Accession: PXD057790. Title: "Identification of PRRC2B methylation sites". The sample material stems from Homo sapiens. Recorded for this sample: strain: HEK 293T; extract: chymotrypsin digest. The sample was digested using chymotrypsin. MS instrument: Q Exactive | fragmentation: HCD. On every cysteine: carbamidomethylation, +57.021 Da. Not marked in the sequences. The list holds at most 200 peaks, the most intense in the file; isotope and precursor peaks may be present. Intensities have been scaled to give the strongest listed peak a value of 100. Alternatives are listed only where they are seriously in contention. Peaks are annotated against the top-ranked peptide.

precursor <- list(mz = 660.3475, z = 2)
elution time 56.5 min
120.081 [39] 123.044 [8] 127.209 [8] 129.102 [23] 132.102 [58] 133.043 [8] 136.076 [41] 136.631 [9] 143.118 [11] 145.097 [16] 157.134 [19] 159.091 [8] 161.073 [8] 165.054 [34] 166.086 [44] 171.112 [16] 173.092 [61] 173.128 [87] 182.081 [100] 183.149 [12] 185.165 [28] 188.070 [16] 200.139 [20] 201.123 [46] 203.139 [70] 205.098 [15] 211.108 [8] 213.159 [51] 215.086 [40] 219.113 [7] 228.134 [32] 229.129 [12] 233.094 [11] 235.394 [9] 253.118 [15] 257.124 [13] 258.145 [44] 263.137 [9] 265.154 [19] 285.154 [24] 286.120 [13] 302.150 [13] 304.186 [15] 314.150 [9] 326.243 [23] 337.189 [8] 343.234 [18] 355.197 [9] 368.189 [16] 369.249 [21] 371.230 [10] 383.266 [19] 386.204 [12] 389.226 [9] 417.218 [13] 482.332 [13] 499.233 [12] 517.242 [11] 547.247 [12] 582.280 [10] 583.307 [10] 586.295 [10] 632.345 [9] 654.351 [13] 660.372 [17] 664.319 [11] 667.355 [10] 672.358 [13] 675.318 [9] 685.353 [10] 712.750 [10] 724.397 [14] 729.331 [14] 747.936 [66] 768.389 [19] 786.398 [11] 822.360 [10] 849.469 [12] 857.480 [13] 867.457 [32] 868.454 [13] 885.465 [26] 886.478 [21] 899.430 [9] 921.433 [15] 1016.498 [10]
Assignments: 173.128 a2; 203.139 y2; 132.102 y1; 201.123 b2; 258.145 b3; 867.457 b10-H2O; 885.465 b10; 285.154 int AGGV; 768.389 b9-H2O; 343.234 a4; 304.186 y3; 868.454 b10-H2O isotope; 417.218 y4-H2O; 672.358 b7; 654.351 b7-H2O; 786.398 b9; 1016.498 b11; 583.307 b6-H2O; 371.230 b4
Putative peptide: SLGLETAGGVMTAL (prob. 99%)
Modifications: none; Molecular formula: C56H98N14O20S; Monoisotopic mass: 1318.6803 Da; Mass error: +0.1 ppm; Bonds covered: 9 of 13; Observed mass: 1318.680 Da; Residues whose order the peaks leave open: S1-L2, E5-A7